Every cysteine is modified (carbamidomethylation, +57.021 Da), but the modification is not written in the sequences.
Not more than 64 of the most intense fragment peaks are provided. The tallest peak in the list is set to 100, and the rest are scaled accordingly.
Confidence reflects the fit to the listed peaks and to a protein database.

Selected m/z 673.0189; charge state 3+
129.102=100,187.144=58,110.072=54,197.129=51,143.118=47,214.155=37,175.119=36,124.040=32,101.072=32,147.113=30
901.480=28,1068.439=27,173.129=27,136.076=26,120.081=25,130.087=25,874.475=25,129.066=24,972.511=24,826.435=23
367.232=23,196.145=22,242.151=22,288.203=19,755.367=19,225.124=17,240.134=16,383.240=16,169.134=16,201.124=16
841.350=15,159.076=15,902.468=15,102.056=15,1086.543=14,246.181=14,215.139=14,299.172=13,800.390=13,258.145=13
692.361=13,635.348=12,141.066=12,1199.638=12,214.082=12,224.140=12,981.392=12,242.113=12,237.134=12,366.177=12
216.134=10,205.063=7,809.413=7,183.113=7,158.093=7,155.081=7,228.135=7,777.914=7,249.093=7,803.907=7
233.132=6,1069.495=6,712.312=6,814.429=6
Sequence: QLGISATM[Oxidation]LNASSSKEHVK (prob. 0.99)
Molecular formula: C84H145N25O30S; Precursor error: +1.9 ppm; Matched intensity: 41%; Backbone bonds with an ion: 9 of 18; Species: Homo sapiens
Assigned peaks: 147.113 y1 | 246.181 y2 | 383.240 y3 | 901.480 y8 | 972.511 y9 | 1086.543 y10 | 1199.638 y11 | 242.151 b2 | 299.172 b3 | 129.102 y1-H2O | 130.087 y1-NH3 | 224.140 b2-H2O | 225.124 b2-NH3 | 800.390 b8-H2O | 101.072 a1 | 214.155 a2 | 240.134 int(GIS-H2O) | 258.145 int(GIS) | 366.177 int(EHV) | 102.056 immonium E | 110.072 immonium H

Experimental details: The sample comes from Homo sapiens. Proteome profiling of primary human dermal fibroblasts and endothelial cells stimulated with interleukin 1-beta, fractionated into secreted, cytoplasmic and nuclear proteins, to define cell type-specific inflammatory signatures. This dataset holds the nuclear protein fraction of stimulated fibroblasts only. Peptides were produced with trypsin as the protease. Tandem mass spectra were obtained by HCD.